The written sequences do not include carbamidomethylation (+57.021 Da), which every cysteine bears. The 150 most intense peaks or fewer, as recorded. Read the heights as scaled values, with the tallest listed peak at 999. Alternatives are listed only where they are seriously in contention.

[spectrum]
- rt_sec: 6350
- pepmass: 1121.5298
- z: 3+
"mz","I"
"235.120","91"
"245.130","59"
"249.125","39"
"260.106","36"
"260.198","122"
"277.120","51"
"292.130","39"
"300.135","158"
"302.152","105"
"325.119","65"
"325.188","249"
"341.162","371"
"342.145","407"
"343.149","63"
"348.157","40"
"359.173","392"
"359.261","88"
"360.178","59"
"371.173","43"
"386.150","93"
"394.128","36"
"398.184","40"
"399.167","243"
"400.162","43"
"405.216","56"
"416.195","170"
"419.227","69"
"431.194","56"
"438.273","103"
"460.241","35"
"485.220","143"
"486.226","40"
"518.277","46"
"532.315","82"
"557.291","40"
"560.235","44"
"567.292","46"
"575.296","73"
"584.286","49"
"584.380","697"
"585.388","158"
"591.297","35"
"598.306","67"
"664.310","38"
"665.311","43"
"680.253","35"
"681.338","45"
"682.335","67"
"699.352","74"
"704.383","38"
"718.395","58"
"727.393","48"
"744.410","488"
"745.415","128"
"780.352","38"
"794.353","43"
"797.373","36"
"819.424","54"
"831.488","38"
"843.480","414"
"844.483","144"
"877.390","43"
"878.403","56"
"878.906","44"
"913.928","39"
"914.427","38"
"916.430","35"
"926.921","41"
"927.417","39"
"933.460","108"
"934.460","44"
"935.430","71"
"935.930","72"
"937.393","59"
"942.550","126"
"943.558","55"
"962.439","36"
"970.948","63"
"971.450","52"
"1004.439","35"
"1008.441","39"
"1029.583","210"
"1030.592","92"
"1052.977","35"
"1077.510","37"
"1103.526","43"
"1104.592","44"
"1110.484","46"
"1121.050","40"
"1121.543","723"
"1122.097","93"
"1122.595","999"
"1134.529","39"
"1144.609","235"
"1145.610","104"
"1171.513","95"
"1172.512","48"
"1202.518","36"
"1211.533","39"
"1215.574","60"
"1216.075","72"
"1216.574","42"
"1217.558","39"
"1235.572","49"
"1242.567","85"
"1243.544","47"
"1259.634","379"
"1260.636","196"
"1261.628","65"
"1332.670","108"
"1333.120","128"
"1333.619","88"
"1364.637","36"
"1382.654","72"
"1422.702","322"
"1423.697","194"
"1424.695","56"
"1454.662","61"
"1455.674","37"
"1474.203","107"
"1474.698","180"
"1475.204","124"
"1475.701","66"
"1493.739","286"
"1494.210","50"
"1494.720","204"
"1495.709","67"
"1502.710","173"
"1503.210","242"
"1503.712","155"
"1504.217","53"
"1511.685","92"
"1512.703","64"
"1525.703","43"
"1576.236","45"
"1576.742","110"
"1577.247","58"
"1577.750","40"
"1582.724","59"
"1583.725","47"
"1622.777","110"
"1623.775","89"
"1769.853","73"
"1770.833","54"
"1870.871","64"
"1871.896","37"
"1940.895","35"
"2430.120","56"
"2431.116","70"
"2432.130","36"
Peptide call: NPFGPSVPHPGFEETFEAYDDSVVCPQVIK
Confidence: 99%
Chemical formula: C153H220N36O48S; Calculated mass: 3361.5601 Da; Error: +2.2 ppm; Share of listed intensity explained: 65%; Bonds covered: 18 of 29; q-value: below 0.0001; Protein match: Carboxylic ester hydrolase (A0A8R2AJI1); Residues: 56-85; Residues whose order the peaks leave open: N1-P2, P5-V7, P8-H9, P10-E13, E14-T15, P26-V28, I29-K30
Annotated peaks: 235.120 (int(PH)); 245.130 (int(PF)); 249.125 (int(TF)); 260.106 (int(VC)); 260.198 (y2); 277.120 (int(FE)); 302.152 (int(PFG)); 325.188 (int(PQV)); 341.162 (b3-H2O); 342.145 (b3-NH3); 343.149 (b3-NH3 M+1); 348.157 (int(FEA)); 359.173 (b3); 360.178 (b3 M+1); 386.150 (int(CPQ)); 394.128 (int(YDD)); 398.184 (b4-H2O); 399.167 (b4-NH3); 416.195 (b4); 431.194 (int(PGFE)); 438.273 (int(PQVI)); 485.220 (int(VCPQ)); 486.226 (int(VCPQ) M+1); 518.277 (int(PSVPH)); 560.235 (int(PGFEE)); 584.380 (y5); 585.388 (y5 M+1); 665.311 (int(PHPGFE)); 681.338 (b7-H2O); 682.335 (b13²⁺); 699.352 (b7); 744.410 (y6); 745.415 (y6 M+1); 797.373 (b15²⁺); 843.480 (y7); 844.483 (y7 M+1); 916.430 (b9-NH3); 926.921 (b17-NH3²⁺); 927.417 (b17-NH3²⁺ M+1); 933.460 (b9); 934.460 (b9 M+1); 935.430 (b17²⁺); 935.930 (b17²⁺ M+1); 942.550 (y8); 943.558 (y8 M+1); 962.439 (b18-NH3²⁺); 970.948 (b18²⁺); 971.450 (b18²⁺ M+1); 1029.583 (y9); 1030.592 (y9 M+1); 1144.609 (y10); 1145.610 (y10 M+1); 1202.518 (b22-NH3²⁺); 1215.574 (y21²⁺); 1216.075 (y21²⁺ M+1); 1216.574 (y21²⁺ M+2); 1259.634 (y11); 1260.636 (y11 M+1); 1422.702 (y12); 1423.697 (y12 M+1); 1424.695 (y12 M+2); 1474.203 (y26²⁺); 1474.698 (y26²⁺ M+1); 1475.204 (y26²⁺ M+2); 1475.701 (y26²⁺ M+3); 1493.739 (y13); 1494.210 (y27-NH3²⁺); 1502.710 (y27²⁺); 1503.210 (y27²⁺ M+1); 1503.712 (y27²⁺ M+2); 1504.217 (y27²⁺ M+3); 1576.236 (y28²⁺); 1576.742 (y28²⁺ M+1); 1577.247 (y28²⁺ M+2); 1577.750 (y28²⁺ M+3); 1622.777 (y14); 1623.775 (y14 M+1); 1769.853 (y15); 1940.895 (b18); 2430.120 (y21); 2431.116 (y21 M+1); 2432.130 (y21 M+2)

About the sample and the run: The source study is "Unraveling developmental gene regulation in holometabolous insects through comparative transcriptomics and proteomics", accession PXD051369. This sample is of Bombyx mori origin. The sample: material: whole animal; time: pupa, day 3 post-pupation; stage: pupa. Cleaved with trypsin. Note that the data were acquired on Orbitrap Exploris 480 with HCD fragmentation.